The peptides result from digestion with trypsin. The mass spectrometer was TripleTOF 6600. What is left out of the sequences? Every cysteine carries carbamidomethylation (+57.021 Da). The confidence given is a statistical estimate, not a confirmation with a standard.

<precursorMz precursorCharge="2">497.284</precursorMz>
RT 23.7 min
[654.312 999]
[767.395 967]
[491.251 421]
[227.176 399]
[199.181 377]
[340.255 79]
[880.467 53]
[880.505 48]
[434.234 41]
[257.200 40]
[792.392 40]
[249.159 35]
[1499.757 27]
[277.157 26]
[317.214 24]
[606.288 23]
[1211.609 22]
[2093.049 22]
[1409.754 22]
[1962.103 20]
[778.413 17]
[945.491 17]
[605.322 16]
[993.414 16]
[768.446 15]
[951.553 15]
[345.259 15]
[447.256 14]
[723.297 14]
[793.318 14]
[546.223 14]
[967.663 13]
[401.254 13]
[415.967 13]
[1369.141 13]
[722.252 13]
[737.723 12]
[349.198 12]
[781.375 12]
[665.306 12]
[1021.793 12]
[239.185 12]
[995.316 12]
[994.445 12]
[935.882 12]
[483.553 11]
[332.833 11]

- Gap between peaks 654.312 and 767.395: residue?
  Difference 113.083, in line with leucine or isoleucine (L/I) (residue mass 113.084).

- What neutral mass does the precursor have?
  (m/z − 1.00728) × 2 = 992.553 Da.

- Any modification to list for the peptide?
  The answer is no.

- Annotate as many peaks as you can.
  y4 at 434.234, y5 at 491.251, y6 at 654.312, y7 at 767.395, b3 at 340.255, a2 at 199.181, LIYG internal at 447.256

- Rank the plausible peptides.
  LLIYGATSR
Probability correct: 99%

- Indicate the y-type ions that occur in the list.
  y4, y5, y6 and y7.

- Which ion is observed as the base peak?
  m/z 654.312 represents y6, namely the last 6 residues (YGATSR), charge 1+.

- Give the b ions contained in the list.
  b3.

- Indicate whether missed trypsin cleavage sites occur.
  It has none.